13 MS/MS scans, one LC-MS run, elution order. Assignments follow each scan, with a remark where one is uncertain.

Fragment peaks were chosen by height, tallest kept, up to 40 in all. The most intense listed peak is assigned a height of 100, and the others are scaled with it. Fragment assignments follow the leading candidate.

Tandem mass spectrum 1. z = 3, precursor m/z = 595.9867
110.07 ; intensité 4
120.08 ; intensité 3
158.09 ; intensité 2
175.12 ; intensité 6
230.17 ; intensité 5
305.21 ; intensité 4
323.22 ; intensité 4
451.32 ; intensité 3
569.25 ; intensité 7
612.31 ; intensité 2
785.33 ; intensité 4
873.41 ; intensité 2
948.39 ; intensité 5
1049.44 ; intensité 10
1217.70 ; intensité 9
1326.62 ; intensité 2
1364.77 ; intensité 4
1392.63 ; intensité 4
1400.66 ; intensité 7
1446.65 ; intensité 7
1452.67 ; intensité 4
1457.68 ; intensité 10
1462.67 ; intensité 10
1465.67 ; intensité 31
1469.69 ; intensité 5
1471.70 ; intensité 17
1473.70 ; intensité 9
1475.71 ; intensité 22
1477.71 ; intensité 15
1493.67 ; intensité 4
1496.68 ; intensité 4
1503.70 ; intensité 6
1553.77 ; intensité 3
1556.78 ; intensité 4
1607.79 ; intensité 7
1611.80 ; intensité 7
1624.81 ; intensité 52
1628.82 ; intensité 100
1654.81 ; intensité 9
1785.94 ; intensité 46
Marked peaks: 120.08 -> imm. F, 158.09 -> y1-NH3, 175.12 -> y1, 305.21 -> intact tag, 569.25 -> y4, 785.33 -> y6, 948.39 -> y7, 1049.44 -> y8, 1217.70 -> b5, 1364.77 -> b6, 1785.94 -> prec
Assignment: (+304.21)-K(+304.21)TYSEFC(+57.02)SR
Assignment confidence: fairly confident
Calculated mass: 1784.9377 Da; Explained intensity: 22%; Backbone bonds with an ion: 6 of 8; Order not fixed by the main ion series: S4-E5, C7-S8

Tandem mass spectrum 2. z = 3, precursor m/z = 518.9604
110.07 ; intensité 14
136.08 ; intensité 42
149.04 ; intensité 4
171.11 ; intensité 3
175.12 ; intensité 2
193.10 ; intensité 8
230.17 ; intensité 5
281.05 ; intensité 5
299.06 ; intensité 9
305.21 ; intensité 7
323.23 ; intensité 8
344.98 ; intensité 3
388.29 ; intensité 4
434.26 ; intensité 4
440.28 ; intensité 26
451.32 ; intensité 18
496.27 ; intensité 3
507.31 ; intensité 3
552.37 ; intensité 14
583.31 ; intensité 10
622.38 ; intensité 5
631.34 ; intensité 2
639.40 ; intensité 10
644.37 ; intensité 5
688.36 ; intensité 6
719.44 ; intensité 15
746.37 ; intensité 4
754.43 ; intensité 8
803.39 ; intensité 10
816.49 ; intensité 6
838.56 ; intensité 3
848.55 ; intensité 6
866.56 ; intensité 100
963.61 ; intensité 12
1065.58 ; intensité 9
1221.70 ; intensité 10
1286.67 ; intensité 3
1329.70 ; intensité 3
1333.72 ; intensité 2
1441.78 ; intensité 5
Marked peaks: 136.08 -> imm. Y, 305.21 -> intact tag, 451.32 -> y1, 552.37 -> y2, 622.38 -> y3-NH3, 639.40 -> y3, 754.43 -> y4
Assignment: (+304.21)-IGYYDSTK(+304.21)
Assignment confidence: confident
Calculated mass: 1553.8587 Da; Explained intensity: 25%; Backbone bonds with an ion: 4 of 7; Species: Rattus norvegicus; Order not fixed by the main ion series: I1-Y4

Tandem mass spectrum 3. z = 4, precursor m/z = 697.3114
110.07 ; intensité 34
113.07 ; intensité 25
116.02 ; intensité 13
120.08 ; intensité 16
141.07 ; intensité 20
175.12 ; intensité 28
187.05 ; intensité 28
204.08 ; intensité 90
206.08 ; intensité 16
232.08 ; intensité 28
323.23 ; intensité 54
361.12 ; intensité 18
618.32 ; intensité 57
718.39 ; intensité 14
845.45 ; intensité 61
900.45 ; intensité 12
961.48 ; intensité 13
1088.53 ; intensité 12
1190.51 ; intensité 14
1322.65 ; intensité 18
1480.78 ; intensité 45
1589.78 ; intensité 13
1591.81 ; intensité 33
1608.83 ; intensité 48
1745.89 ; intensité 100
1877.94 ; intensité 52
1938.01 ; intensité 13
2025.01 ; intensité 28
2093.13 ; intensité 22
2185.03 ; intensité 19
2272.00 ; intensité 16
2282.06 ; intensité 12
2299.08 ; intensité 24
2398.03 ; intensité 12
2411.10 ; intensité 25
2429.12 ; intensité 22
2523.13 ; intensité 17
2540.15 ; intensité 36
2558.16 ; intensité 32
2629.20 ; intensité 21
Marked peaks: 110.07 -> imm. H, 120.08 -> imm. F, 175.12 -> y1, 618.32 -> y5, 845.45 -> y7, 1088.53 -> y9
Assignment: (+304.21)-C(+57.02)AEENC(+57.02)FMHQSQDQVSLNER
Assignment confidence: tentative

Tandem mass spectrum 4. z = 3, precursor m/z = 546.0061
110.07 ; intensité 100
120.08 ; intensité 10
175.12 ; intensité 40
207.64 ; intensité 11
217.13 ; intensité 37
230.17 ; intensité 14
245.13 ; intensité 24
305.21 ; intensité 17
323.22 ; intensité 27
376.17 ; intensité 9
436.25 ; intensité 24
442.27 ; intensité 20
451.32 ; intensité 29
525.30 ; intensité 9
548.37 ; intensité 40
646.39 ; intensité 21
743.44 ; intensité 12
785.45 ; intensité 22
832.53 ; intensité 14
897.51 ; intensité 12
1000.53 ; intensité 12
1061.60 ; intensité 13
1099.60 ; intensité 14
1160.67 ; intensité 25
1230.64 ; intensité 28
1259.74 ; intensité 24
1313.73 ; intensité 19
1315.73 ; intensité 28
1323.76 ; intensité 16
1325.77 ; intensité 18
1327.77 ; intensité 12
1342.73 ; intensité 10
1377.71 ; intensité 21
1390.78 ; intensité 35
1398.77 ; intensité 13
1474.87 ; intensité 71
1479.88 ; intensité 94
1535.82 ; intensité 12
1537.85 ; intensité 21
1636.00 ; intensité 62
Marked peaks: 175.12 -> y1, 305.21 -> intact tag, 785.45 -> y7, 1636.00 -> prec
Assignment: (+304.21)-NK(+304.21)PAITIDR
Assignment confidence: fairly confident
Calculated mass: 1634.9965 Da; Explained intensity: 14%; Backbone bonds with an ion: 2 of 8; Species: Rattus norvegicus; Order not fixed by the main ion series: N1-K2, P3-D8

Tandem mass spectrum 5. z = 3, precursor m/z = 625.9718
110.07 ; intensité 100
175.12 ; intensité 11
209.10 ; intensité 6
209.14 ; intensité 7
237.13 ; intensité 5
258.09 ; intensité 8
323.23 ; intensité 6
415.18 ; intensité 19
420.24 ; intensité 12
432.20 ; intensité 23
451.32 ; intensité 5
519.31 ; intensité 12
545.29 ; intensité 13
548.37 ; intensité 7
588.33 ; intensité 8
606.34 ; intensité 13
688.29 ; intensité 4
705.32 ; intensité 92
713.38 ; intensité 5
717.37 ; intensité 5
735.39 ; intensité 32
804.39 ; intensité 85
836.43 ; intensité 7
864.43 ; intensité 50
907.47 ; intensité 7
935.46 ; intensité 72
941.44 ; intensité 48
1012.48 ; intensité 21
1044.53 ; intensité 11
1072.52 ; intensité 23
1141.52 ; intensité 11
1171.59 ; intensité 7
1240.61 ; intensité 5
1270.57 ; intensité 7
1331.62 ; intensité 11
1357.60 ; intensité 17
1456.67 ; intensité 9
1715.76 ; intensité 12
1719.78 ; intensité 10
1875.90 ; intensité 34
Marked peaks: 110.07 -> imm. H, 175.12 -> y1, 209.10 -> internal AH, 209.14 -> internal HV-CO, 237.13 -> internal HV, 415.18 -> y3-NH3, 420.24 -> b1, 432.20 -> y3, 519.31 -> b2, 545.29 -> y4, 588.33 -> b3-H2O, 606.34 -> b3, 688.29 -> y5-NH3, 705.32 -> y5, 717.37 -> b4-H2O, 735.39 -> b4, 804.39 -> y6, 836.43 -> a5, 864.43 -> b5, 907.47 -> a6, 935.46 -> b6, 941.44 -> y7, 1012.48 -> y8, 1044.53 -> a7, 1072.52 -> b7, 1141.52 -> y9, 1171.59 -> b8, 1270.57 -> y10, 1331.62 -> b9, 1357.60 -> y11, 1456.67 -> y12, 1875.90 -> prec
Assignment: (+304.21)-DVSEEAHVC(+57.02)LPC(+57.02)R
Assignment confidence: confident
Calculated mass: 1874.8940 Da; Explained intensity: 93%; Backbone bonds with an ion: 11 of 12; Species: Rattus norvegicus; Order not fixed by the main ion series: P11-C12

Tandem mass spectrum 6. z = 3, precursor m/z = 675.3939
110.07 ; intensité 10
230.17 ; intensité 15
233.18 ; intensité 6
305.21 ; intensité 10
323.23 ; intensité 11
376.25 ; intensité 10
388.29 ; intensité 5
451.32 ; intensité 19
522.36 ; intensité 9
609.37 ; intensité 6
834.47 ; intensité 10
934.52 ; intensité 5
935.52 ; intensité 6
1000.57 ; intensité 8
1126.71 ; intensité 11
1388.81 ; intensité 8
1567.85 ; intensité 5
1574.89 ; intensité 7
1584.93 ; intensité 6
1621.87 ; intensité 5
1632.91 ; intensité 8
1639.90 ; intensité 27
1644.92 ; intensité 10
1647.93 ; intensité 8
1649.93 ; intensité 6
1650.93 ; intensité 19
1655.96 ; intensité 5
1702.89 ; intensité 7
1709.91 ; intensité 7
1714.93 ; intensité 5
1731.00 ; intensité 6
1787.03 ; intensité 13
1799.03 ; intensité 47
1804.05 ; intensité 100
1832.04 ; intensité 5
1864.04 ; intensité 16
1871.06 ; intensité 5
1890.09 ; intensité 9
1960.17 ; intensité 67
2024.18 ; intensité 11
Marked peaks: 305.21 -> intact tag, 376.25 -> b1, 451.32 -> y1, 834.47 -> b5-CH4SO, 1126.71 -> y4, 1388.81 -> y6, 1584.93 -> y8-CH4SO
Assignment: (+304.21)-AM(+15.99)LFDENK(+304.21)K(+304.21)
Assignment confidence: fairly confident
Calculated mass: 2023.1594 Da; Explained intensity: 13%; Backbone bonds with an ion: 4 of 8; Species: Rattus norvegicus; Order not fixed by the main ion series: M2-L3, F4-D5, E6-K8

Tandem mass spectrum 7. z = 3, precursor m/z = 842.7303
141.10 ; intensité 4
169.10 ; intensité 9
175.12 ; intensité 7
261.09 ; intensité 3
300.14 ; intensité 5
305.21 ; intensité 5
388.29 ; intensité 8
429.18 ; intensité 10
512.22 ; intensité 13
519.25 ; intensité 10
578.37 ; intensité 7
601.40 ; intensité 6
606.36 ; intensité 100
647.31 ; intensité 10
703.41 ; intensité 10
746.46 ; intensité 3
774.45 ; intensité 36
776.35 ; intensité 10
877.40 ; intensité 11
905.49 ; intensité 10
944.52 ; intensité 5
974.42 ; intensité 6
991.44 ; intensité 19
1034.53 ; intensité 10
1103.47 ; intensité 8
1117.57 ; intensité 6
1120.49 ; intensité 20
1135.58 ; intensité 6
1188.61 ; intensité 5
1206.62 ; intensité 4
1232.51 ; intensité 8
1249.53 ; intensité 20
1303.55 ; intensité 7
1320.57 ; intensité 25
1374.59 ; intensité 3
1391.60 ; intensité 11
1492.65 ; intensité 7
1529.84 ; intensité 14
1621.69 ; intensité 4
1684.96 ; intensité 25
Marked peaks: 141.10 -> internal PA-CO, 169.10 -> internal PA, 175.12 -> y1, 261.09 -> internal ME, 300.14 -> internal PAM, 305.21 -> intact tag, 429.18 -> internal PAME, 519.25 -> y4, 578.37 -> a2, 601.40 -> internal K(+304.21)PA, 606.36 -> b2, 647.31 -> y5, 703.41 -> b3, 746.46 -> a4, 774.45 -> b4, 776.35 -> y6, 877.40 -> y7, 905.49 -> b5, 974.42 -> y8-NH3, 991.44 -> y8, 1034.53 -> b6, 1117.57 -> b7-H2O, 1120.49 -> y9, 1135.58 -> b7, 1188.61 -> b8-H2O, 1206.62 -> b8, 1232.51 -> y10-NH3, 1249.53 -> y10, 1303.55 -> y11-NH3, 1320.57 -> y11, 1374.59 -> y12-NH3, 1391.60 -> y12, 1492.65 -> y13, 1621.69 -> y14
Assignment: (+42.01)-MK(+304.21)PAMETAAEENTEQSQER
Assignment confidence: confident
Calculated mass: 2525.1699 Da; Explained intensity: 85%; Backbone bonds with an ion: 15 of 18; Order not fixed by the main ion series: M1-K2, S16-E18

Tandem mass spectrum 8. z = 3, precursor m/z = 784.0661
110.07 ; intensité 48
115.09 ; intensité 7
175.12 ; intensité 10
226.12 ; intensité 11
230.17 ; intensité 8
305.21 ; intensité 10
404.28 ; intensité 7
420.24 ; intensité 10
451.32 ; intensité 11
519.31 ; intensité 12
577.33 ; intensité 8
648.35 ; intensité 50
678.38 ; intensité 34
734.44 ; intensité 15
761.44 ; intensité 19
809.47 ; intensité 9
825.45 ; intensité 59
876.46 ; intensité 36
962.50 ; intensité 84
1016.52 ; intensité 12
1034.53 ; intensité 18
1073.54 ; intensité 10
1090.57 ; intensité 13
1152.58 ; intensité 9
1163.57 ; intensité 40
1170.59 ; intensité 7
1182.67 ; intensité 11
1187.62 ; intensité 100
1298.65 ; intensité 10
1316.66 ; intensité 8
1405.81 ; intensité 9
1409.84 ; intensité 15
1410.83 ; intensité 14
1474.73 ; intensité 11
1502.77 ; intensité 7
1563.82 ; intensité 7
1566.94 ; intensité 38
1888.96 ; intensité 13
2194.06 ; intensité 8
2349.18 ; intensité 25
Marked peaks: 110.07 -> imm. H, 175.12 -> y1, 226.12 -> internal PQ, 305.21 -> intact tag, 420.24 -> b1, 519.31 -> b2, 577.33 -> y5, 648.35 -> b3, 678.38 -> y6, 761.44 -> b4, 825.45 -> y7, 876.46 -> b5, 962.50 -> y8, 1016.52 -> b7-H2O, 1034.53 -> b7, 1073.54 -> y9-NH3, 1090.57 -> y9, 1163.57 -> b8, 1170.59 -> y10-NH3, 1187.62 -> y10, 1298.65 -> y11-H2O, 1316.66 -> y11, 1474.73 -> y13
Assignment: (+304.21)-DVELDSAEPQHFTTTVTR
Assignment confidence: confident
Calculated mass: 2349.1773 Da; Explained intensity: 74%; Backbone bonds with an ion: 13 of 17; Species: Rattus norvegicus; Order not fixed by the main ion series: S6-A7, T14-T17

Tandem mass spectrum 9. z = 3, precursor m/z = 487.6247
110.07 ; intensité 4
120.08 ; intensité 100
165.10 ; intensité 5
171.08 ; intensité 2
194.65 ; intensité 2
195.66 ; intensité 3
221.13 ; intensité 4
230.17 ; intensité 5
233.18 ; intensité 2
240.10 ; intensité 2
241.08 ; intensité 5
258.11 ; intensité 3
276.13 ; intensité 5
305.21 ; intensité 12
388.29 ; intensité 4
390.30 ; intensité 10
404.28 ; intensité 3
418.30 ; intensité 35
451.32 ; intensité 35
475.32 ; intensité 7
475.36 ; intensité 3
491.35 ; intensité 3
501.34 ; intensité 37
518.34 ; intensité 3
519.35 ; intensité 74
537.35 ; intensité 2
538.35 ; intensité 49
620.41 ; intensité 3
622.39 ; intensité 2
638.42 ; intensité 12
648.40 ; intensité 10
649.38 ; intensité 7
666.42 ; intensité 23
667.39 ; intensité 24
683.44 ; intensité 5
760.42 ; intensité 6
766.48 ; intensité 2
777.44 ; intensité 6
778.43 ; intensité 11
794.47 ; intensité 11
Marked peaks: 120.08 -> imm. F, 240.10 -> internal QE-H2O, 258.11 -> internal QE, 276.13 -> internal FQ, 305.21 -> intact tag, 390.30 -> a1, 418.30 -> b1, 451.32 -> y1, 491.35 -> a2, 501.34 -> b2-H2O, 519.35 -> b2, 538.35 -> y2, 638.42 -> a3, 648.40 -> b3-H2O, 649.38 -> y3-H2O, 666.42 -> b3, 667.39 -> y3, 766.48 -> a4, 777.44 -> b4-NH3, 778.43 -> y4-NH3, 794.47 -> b4
Assignment: (+304.21)-ITFQESK(+304.21)
Assignment confidence: confident
Calculated mass: 1459.8532 Da; Explained intensity: 87%; Backbone bonds with an ion: 6 of 6; Species: Rattus norvegicus; Order not fixed by the main ion series: none

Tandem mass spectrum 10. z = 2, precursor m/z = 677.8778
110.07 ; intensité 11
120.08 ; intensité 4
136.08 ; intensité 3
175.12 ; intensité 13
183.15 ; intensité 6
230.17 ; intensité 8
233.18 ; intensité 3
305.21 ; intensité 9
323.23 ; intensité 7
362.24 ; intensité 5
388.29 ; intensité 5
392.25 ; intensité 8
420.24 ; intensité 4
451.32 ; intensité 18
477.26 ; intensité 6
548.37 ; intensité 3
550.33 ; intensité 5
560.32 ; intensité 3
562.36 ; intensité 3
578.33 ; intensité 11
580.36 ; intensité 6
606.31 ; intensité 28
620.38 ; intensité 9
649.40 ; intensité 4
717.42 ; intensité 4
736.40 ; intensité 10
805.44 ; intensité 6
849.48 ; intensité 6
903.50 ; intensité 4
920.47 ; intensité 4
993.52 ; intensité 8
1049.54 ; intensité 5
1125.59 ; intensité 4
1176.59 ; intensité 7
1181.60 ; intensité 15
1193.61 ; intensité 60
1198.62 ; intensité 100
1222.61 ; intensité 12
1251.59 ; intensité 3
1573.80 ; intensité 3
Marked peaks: 136.08 -> imm. Y, 175.12 -> y1, 305.21 -> intact tag, 362.24 -> b1, 736.40 -> b5, 849.48 -> b6, 993.52 -> y9, 1049.54 -> b8-H2O
Assignment: (+304.21)-GPGYGIMSIR
Assignment confidence: fairly confident
Calculated mass: 1353.7399 Da; Explained intensity: 14%; Backbone bonds with an ion: 4 of 9; Species: Rattus norvegicus; Order not fixed by the main ion series: P2-G5, M7-I9

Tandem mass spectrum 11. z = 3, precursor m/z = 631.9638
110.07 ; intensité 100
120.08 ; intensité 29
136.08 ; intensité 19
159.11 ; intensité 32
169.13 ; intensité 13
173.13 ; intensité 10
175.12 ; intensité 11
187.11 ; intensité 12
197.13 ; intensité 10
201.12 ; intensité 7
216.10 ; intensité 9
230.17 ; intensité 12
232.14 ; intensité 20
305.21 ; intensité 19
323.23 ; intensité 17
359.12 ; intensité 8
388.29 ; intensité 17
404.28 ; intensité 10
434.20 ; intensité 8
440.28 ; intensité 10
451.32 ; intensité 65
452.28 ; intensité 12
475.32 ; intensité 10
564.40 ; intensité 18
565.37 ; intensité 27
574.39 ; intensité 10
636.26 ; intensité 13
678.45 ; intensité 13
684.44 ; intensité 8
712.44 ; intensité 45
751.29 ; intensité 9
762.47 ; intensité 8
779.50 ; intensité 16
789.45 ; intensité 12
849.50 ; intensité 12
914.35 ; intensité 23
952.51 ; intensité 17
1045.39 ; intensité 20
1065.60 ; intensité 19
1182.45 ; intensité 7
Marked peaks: 110.07 -> imm. H, 120.08 -> imm. F, 136.08 -> imm. Y, 175.12 -> y1, 232.14 -> y2, 305.21 -> intact tag, 434.20 -> y4, 452.28 -> b1, 565.37 -> b2, 636.26 -> y6, 684.44 -> a3, 712.44 -> b3, 751.29 -> y7, 849.50 -> b4, 914.35 -> y8, 1045.39 -> y9, 1182.45 -> y10
Assignment: (+304.21)-FLFHMYDSDSDGR
Assignment confidence: confident
Calculated mass: 1892.8688 Da; Explained intensity: 52%; Backbone bonds with an ion: 10 of 12; Species: Rattus norvegicus; Order not fixed by the main ion series: S8-D9, S10-D11

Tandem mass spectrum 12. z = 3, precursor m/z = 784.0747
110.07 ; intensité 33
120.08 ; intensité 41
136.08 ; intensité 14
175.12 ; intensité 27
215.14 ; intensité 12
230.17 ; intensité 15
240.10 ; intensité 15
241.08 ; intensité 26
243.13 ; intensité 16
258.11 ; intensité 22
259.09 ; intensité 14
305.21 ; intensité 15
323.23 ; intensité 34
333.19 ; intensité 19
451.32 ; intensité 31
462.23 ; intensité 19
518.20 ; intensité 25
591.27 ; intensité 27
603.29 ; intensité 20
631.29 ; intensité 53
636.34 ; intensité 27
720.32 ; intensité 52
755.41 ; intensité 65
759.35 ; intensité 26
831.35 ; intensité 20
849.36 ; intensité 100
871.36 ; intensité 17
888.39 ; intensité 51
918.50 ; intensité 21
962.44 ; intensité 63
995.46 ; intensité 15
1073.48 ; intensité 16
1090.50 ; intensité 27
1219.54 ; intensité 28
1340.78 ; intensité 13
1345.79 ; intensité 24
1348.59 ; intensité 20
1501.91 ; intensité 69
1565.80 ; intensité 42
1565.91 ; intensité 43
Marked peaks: 110.07 -> imm. H, 120.08 -> imm. F, 305.21 -> intact tag, 451.32 -> y1, 918.50 -> b5
Assignment: (+304.21)-FSLHEMLNEMSEFK(+304.21)
Assignment confidence: tentative

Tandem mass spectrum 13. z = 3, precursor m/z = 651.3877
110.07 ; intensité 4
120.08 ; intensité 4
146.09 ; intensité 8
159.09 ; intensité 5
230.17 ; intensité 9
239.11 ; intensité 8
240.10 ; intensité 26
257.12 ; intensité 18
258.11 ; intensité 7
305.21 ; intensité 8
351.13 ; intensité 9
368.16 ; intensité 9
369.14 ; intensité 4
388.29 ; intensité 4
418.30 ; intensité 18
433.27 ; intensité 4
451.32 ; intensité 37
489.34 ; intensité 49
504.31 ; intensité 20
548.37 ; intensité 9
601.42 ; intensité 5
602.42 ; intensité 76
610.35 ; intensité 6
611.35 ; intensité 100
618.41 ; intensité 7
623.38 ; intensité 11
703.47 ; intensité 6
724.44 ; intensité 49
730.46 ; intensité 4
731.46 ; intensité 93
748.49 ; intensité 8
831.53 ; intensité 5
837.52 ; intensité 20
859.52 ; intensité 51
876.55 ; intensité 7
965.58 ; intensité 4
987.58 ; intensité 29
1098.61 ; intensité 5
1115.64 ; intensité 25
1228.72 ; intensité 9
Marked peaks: 240.10 -> internal EQ-H2O, 257.12 -> internal QQ, 258.11 -> internal EQ, 305.21 -> intact tag, 418.30 -> b1, 451.32 -> y1, 489.34 -> b2, 602.42 -> b3, 611.35 -> y2, 703.47 -> a4, 724.44 -> y3, 731.46 -> b4, 831.53 -> a5, 837.52 -> y4, 859.52 -> b5, 965.58 -> y5, 987.58 -> b6, 1098.61 -> b7-NH3, 1115.64 -> b7, 1228.72 -> b8
Assignment: (+304.21)-LALEQQQLIC(+57.02)K(+304.21)
Assignment confidence: confident
Calculated mass: 1951.1422 Da; Explained intensity: 82%; Backbone bonds with an ion: 10 of 10; Species: Rattus norvegicus; Order not fixed by the main ion series: none

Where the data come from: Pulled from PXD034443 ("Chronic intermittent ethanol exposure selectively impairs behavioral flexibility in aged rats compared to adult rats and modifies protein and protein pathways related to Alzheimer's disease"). organism=Rattus norvegicus. The sample: material: hippocampus; time: young adult (8 weeks old at start); tmt mix: ethanol gavage and water gavage rats; fraction: 10. Digested with trypsin. The mass spectrometer used for acquisition was Q Exactive HF.